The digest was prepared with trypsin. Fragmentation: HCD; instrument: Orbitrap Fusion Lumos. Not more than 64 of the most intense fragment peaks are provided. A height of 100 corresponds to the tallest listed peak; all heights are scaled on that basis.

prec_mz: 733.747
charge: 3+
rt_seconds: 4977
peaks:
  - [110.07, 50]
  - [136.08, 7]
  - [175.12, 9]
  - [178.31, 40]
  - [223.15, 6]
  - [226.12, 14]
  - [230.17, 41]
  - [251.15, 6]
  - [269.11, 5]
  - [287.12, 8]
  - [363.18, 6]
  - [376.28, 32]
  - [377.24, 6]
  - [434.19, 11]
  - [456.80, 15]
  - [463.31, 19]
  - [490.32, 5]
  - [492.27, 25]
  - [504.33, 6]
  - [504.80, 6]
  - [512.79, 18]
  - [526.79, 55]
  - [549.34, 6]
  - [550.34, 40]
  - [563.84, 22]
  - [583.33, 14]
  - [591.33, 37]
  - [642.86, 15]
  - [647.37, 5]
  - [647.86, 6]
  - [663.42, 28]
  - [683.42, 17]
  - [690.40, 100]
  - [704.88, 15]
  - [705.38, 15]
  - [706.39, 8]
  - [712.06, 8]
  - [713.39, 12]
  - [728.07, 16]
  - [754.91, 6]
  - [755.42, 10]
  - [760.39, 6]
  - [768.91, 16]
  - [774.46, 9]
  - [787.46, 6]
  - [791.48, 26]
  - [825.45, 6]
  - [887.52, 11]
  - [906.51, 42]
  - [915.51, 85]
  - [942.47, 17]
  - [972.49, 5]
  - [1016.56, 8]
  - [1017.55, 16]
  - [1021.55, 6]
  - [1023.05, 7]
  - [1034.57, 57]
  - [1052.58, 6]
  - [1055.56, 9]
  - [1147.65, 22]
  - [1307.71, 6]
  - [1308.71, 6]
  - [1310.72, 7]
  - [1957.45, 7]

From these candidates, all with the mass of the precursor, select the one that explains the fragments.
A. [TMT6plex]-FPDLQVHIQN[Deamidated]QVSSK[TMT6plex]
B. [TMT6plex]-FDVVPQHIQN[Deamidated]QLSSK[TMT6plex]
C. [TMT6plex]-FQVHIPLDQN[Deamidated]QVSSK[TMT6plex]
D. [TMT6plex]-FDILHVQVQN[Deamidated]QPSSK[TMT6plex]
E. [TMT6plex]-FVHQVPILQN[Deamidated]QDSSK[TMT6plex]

B. The number of matched b and y ions is 6 for A, 23 for B, 6 for C, 6 for D and 5 for E.

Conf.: near certain, 99%
Fragment assignments:
110.07	imm H
223.15	y2-18^2
226.12	internal PQ
230.17	whole tag
251.15	internal HI
363.18	internal PQH
376.28	y1
377.24	b1
463.31	y2
492.27	b2
526.79	b7^2
550.34	y3
583.33	b8^2
591.33	b3
642.86	y9^2
647.37	b9^2
647.86	b9^2 13C
663.42	y4
690.40	b4
704.88	b10^2
705.38	b10^2 13C
728.07	prec-17^3
755.42	y11^2
760.39	b11-17^2
768.91	b11^2
774.46	y5-17
787.46	b5
791.48	y5
825.45	b12^2
887.52	a6
906.51	y6
915.51	b6
1016.56	y7-18
1017.55	y7-17
1034.57	y7
1052.58	b7
1147.65	y8